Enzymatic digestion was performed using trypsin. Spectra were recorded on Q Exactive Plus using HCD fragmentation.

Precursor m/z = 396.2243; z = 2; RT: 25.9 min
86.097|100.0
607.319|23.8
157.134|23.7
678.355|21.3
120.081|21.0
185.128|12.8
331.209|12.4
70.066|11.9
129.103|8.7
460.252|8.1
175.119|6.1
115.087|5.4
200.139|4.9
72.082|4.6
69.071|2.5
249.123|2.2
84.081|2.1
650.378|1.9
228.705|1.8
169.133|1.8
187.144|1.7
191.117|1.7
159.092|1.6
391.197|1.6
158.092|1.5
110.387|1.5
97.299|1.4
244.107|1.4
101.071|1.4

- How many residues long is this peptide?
  7 residues in total.

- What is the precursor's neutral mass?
  Evaluating 2 × (m/z − 1.00728) gives 790.434 Da.

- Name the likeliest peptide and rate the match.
  IAFEGVR (confidence 99%)

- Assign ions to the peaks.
  y1 = 175.119, y3 = 331.209, y4 = 460.252, y5 = 607.319, y6 = 678.355, b2 = 185.128, y1-NH3 = 158.092, a2 = 157.134, Imm-V = 72.082, Imm-L/I = 86.097, Imm-F = 120.081